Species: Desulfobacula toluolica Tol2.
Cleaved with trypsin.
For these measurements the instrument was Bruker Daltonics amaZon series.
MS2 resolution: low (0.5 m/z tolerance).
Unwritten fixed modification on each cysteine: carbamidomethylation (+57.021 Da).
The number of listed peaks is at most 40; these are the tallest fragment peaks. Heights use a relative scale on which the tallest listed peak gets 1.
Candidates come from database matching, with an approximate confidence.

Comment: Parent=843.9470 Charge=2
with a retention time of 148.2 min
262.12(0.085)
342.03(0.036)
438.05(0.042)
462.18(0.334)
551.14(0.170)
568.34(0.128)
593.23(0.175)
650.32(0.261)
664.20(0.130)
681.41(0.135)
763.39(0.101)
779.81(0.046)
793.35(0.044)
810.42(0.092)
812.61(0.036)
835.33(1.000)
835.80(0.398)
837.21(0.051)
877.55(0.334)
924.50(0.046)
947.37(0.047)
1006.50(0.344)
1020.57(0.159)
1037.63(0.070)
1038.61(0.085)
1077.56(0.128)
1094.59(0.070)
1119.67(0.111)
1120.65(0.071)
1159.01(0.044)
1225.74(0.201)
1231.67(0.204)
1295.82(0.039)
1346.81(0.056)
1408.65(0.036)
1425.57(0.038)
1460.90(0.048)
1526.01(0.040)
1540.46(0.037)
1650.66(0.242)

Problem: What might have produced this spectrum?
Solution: QVNILLENLGMSLDK, 0.99

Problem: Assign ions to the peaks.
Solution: 835.33 -> prec-H2O 2+; 835.80 -> prec-NH3 2+; 1006.50 -> y9; 462.18 -> y4; 877.55 -> y8; 650.32 -> y6; 1225.74 -> b11; 593.23 -> y5; 551.14 -> y10-H2O 2+ or b5-NH3; 1020.57 -> b9-NH3; 681.41 -> b6; 1077.56 -> b10-NH3; 568.34 -> b5; 1119.67 -> y10; 763.39 -> y7; 810.42 -> b7; 262.12 -> y2; 1120.65 -> y10 M+1; 1037.63 -> b9; 1094.59 -> b10; 924.50 -> b8; 779.81 -> y14 2+; 793.35 -> b7-NH3; 1408.65 -> b13-NH3; 342.03 -> b3

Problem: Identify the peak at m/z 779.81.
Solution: m/z: 779.81 | Ion: y14 2+ | Description: the last 14 residues (VNILLENLGMSLDK), charge 2+

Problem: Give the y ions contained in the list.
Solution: y2, y4, y5, y6, y7, y8, y9, y10 and y14.

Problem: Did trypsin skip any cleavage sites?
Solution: No, none.